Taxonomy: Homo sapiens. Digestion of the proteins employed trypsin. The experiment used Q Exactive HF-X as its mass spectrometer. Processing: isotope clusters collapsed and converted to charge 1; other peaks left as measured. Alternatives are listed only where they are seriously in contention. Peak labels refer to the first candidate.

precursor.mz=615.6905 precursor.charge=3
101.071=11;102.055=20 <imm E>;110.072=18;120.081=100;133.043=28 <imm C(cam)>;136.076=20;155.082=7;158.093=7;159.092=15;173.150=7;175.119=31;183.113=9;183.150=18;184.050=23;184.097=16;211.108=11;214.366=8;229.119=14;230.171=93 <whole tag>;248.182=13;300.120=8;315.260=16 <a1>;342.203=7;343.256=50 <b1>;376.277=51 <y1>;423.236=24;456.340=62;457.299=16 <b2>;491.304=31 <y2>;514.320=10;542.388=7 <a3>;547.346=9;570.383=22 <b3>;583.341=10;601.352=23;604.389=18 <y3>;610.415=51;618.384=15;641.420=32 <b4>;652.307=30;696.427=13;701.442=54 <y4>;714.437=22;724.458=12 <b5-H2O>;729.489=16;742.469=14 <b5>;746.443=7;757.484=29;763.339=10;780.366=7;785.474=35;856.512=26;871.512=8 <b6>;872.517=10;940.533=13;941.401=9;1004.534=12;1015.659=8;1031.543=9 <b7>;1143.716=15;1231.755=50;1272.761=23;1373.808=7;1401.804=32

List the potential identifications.
[TMT6plex]-LNLATEC[Carbamidomethyl]LPLDK[TMT6plex] 0.99

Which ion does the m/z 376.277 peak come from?
mz=376.277; ion=y1; description=the last residue (K), charge 1+